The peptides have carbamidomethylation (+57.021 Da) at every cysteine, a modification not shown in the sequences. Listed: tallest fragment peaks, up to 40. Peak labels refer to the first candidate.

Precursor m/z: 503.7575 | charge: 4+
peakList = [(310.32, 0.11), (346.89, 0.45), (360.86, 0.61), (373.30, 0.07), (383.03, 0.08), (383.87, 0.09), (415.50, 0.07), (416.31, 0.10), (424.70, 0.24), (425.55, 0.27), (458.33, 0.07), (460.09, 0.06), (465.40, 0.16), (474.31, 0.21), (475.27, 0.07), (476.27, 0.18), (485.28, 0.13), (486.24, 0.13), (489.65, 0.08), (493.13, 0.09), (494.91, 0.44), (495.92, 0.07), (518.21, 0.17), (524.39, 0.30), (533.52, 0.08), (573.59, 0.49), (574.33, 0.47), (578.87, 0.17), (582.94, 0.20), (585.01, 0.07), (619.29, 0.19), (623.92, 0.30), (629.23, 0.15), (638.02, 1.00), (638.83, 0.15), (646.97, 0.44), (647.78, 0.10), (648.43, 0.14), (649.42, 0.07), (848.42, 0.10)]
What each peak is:
y5 518.21
y6 +T 619.29
y6^2 310.32
y7^2 +F 383.87
y10^2 +AEV 533.52
y11^2 +V 582.94
y12^2 +Q 646.97
b4 476.27
b6^2 +PF 360.86
b7 +Q 848.42
b10^2 +VAE 574.33
b11^2 +V 623.92
y10-18^2 524.39
b4-18 458.33
Proposed sequence: FLSQPFQVAEVFTGQEGK
Estimated confidence: 90%
Calculated monoisotopic mass: 2011.0051 Da | Precursor mass error: -2.1 ppm | Bond coverage: 8 of 17 | Neutral mass: 2011.001 Da

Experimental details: The sample was prepared from Magallana gigas. The protein sample was treated with trypsin for digestion. Low-resolution MS/MS; allow 0.5 m/z on fragment masses.